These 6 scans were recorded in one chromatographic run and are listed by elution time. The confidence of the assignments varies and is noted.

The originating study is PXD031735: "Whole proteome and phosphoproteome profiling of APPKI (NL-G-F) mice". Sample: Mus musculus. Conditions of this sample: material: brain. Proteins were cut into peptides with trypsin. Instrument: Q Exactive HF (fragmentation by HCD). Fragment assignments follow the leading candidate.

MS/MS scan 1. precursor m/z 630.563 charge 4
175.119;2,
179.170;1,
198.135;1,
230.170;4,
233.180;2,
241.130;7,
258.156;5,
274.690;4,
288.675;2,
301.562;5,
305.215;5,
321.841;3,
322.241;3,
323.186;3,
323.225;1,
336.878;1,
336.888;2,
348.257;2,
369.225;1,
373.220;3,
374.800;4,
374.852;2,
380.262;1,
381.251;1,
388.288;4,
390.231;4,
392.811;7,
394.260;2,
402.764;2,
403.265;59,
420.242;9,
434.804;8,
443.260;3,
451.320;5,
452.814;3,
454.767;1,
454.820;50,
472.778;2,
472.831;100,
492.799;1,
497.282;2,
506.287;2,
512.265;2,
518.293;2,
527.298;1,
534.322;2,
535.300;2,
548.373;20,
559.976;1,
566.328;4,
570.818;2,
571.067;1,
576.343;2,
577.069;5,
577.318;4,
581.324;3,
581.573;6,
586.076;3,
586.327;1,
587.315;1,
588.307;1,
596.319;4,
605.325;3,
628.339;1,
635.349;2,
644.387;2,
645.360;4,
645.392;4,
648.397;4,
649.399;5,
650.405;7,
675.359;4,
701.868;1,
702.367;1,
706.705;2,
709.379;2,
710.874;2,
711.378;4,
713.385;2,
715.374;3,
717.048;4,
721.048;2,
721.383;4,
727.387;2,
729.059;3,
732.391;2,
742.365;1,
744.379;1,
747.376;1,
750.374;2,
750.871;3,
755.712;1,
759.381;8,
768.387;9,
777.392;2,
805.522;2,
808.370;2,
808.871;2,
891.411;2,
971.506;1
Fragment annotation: 274.69 y2++ | 288.68 b2++ | 305.22 tag ion | 323.19 b3-H3PO4++ | 394.26 y4-H2O++ | 403.27 y4++ | 420.24 b1 | 451.32 y1 | 518.29 b6-H3PO4++ | 548.37 y2 | 566.33 y7++ | 576.34 b2 | 645.36 b3-H3PO4 | 805.52 y4 | 808.37 b11-H3PO4++ | 808.87 b11-H3PO4++ M+1
Best hit: [TMTpro]-DRS[Phospho]PHRSS[Phospho]PNDTRPK[TMTpro] isolated at M+1 [0.45]; else [TMTpro]-DRS[Phospho]PHRS[Phospho]SPNDTRPK[TMTpro] isolated at M+1 [0.15]; else anything else [0.40]
The peaks do not settle the modification site.

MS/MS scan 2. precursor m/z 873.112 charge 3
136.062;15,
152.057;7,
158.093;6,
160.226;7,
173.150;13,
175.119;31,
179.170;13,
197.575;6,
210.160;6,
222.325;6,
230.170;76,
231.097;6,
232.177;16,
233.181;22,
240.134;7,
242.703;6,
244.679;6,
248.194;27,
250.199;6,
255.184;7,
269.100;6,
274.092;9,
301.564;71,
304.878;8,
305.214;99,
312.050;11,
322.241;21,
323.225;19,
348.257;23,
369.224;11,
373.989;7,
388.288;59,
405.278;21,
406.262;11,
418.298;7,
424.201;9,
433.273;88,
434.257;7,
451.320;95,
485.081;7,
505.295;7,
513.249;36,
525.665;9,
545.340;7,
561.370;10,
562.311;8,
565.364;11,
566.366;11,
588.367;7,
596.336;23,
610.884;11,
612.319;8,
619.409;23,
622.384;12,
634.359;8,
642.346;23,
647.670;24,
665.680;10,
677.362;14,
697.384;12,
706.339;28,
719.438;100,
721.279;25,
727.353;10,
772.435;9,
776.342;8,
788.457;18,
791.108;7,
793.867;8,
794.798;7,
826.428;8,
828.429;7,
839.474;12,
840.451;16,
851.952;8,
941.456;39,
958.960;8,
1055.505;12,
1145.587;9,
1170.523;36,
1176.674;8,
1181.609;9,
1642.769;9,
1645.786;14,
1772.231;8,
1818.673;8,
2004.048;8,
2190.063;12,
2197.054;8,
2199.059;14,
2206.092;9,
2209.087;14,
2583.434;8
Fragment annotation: 305.21 tag ion | 405.28 a1 | 433.27 b1 | 451.32 y1 | 565.36 y2 | 566.37 y2 M+1 | 596.34 b2 | 610.88 y6-H3PO4++ | 622.38 y3 | 697.38 b3 | 719.44 y4 | 788.46 y5-H3PO4 | 826.43 b4 | 941.46 b5 | 1055.51 b6 | 1170.52 b7
Best hit: [TMTpro]-QYTEDNDQK[TMTpro]S[Phospho]PGNK[TMTpro] isolated at M+1 [0.99]
Order taken from the database: Q8-S10

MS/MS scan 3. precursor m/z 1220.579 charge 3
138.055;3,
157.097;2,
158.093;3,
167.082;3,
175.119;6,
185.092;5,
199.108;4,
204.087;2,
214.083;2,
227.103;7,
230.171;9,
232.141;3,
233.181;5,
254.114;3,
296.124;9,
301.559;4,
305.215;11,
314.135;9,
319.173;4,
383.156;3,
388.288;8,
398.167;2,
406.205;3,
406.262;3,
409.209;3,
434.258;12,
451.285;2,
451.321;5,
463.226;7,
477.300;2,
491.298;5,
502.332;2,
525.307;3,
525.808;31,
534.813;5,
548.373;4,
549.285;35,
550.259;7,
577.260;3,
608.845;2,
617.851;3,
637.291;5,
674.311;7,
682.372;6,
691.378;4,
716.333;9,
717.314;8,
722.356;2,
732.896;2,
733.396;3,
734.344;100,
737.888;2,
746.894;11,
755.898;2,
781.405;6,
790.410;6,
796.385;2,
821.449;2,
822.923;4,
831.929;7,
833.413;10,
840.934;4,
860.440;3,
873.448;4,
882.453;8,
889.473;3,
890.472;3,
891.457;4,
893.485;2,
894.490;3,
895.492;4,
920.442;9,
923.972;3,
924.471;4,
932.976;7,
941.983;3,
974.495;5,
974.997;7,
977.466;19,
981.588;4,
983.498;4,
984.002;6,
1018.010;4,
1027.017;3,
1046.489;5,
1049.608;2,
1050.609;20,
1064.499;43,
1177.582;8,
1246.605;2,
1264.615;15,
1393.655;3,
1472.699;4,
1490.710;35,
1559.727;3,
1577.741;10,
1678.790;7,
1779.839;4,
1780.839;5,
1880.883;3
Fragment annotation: 157.10 int PS-CO | 158.09 y1-NH3 | 167.08 int PS-H2O | 175.12 y1 | 185.09 int PS | 199.11 int PE-CO | 227.10 int PE | 232.14 y2 | 296.12 int PSE-H2O | 305.22 tag ion | 314.14 int PSE | 319.17 y3 | 406.21 y4 | 406.26 a1 | 434.26 b1 | 463.23 y5 | 491.30 b3++ | 525.81 b4-H3PO4++ | 549.29 b2 | 550.26 y6 | 617.85 b6-H3PO4++ | 637.29 y7 | 682.37 b7-H3PO4++ | 716.33 y8-H2O | 717.31 y8-NH3 | 722.36 b7-H2O++ | 734.34 y8 | 746.89 b8-H3PO4++ | 790.41 b9-H3PO4++ | 833.41 y9 | 840.93 b10-H3PO4++ | 891.46 b11-H3PO4++ | 920.44 y10 | 941.98 b12-H3PO4++ | 977.47 y11 | 981.59 b3 | 1046.49 y12-H2O | 1050.61 b4-H3PO4 | 1064.50 y12 | 1177.58 y13 | 1246.61 y14-H2O | 1264.62 y14 | 1393.66 y15 | 1472.70 y16-H2O | 1490.71 y16 | 1559.73 y17-H2O | 1577.74 y17 | 1678.79 y18 | 1779.84 y19 | 1780.84 y19 M+1 | 1880.88 y20
Best hit: [TMTpro]-EDK[TMTpro]S[Phospho]PSEESTTTTSPESISGSVPSSGSSGR isolated at M+1 [0.90]; else [TMTpro]-EDK[TMTpro]SPS[Phospho]EESTTTTSPESISGSVPSSGSSGR isolated at M+1 [0.05]
The peaks do not settle the modification site.
Order taken from the database: S4-T10

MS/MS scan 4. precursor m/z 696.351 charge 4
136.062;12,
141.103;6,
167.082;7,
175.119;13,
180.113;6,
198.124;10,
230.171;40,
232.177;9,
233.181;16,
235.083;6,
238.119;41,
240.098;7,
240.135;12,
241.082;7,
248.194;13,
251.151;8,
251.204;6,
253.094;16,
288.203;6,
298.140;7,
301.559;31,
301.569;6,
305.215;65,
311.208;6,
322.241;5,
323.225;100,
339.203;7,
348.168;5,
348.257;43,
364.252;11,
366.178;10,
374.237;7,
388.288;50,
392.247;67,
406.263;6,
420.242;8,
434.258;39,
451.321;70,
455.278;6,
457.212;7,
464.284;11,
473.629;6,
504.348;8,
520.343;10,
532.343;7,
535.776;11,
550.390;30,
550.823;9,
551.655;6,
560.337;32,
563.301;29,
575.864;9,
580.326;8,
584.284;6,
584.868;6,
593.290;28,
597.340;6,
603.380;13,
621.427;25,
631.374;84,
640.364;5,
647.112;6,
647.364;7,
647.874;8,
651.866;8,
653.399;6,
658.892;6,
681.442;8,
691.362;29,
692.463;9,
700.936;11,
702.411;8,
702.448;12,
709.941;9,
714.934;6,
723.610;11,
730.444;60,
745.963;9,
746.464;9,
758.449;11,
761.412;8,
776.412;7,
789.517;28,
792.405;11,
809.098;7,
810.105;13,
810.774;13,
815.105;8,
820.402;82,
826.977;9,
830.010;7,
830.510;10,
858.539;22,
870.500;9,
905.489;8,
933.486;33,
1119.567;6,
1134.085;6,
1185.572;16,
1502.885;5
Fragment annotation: nothing assigned
Best hit: unknown

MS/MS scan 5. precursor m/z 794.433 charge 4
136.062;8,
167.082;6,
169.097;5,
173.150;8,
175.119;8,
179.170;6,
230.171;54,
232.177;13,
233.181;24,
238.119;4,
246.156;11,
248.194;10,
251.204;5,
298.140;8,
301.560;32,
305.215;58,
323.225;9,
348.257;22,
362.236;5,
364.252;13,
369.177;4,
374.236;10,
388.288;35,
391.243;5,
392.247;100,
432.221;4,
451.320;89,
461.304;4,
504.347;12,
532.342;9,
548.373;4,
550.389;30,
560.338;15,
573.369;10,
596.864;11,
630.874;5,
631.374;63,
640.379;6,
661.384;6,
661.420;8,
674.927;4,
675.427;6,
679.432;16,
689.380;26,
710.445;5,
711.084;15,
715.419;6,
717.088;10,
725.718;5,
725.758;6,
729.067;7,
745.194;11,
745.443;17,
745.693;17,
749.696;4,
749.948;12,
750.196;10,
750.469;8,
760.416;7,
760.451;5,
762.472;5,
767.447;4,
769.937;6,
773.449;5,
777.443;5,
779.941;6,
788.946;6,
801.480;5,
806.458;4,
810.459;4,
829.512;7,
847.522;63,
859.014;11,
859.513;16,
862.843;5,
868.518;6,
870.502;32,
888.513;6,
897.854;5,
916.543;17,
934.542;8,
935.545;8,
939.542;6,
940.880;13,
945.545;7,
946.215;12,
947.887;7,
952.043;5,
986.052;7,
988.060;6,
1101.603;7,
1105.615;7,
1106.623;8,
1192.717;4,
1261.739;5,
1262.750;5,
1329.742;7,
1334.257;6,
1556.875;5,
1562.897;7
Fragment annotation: 169.10 int PA | 298.14 int PAE | 305.22 tag ion | 364.25 a1 | 369.18 int PAEA | 392.25 b1 | 451.32 y1 | 461.30 a2 | 504.35 int AK[TMTpro] | 532.34 a3 | 550.39 y2 | 560.34 b3 | 596.86 b6++ | 631.37 b7-H3PO4++ | 661.38 a4 | 661.42 y3-H2O | 674.93 y7-H3PO4++ | 675.43 y7-H3PO4++ M+1 | 679.43 y3 | 689.38 b4 | 710.45 y8-H3PO4++ | 715.42 b9-H3PO4++ | 750.47 y4 | 760.42 b5 | 779.94 b10-H3PO4++ | 801.48 int PAEAK[TMTpro] | 829.51 y5-H2O | 847.52 y5 | 859.01 y11-H3PO4++ | 859.51 y11-H3PO4++ M+1 | 916.54 y6-H3PO4 | 1192.72 b6 | 1261.74 b7-H3PO4 | 1262.75 b7-H3PO4 M+1
Best hit: [TMTpro]-SPAEAK[TMTpro]S[Phospho]PAEAK[TMTpro]S[Phospho]PAEVK[TMTpro] isolated at M+1 [0.99]
Order taken from the database: P2-A3, S7-S13

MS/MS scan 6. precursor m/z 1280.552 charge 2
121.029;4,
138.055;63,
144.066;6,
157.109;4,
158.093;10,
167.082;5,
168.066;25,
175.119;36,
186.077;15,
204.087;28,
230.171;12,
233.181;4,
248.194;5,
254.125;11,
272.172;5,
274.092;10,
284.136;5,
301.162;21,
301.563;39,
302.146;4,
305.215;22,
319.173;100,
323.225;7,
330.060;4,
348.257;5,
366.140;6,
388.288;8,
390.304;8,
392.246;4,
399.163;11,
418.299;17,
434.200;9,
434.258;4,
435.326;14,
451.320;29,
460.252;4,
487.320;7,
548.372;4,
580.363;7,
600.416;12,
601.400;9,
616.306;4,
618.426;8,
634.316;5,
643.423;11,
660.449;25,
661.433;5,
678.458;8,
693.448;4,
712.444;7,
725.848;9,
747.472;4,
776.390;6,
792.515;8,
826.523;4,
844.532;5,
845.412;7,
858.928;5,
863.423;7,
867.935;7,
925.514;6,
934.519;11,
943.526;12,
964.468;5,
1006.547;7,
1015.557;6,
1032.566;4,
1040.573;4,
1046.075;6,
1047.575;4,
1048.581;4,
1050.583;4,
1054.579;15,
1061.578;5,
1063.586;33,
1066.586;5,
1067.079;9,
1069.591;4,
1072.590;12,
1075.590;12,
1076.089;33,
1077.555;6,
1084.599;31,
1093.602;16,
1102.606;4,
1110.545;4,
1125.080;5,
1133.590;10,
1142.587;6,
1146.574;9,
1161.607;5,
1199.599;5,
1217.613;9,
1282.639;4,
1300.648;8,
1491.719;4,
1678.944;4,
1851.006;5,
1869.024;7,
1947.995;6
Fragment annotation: 157.11 y1-H2O | 158.09 y1-NH3 | 175.12 y1 | 301.16 y3-H2O | 302.15 y3-NH3 | 305.22 tag ion | 319.17 y3 | 390.30 a1 | 418.30 b1 | 434.20 y4 | 487.32 b2-H3PO4 | 616.31 y6-H2O | 634.32 y6 | 643.42 b3-H3PO4 | 776.39 y8 | 845.41 y9-H2O | 863.42 y9 | 964.47 y10 | 1077.56 y11 | 1146.57 y12-H3PO4 | 1217.61 y13-H3PO4
Best hit: [TMTpro]-LS[Phospho]RS[Phospho]RT[Phospho]AS[Phospho]LTSAASIDGSR [0.80]; else anything else [0.20]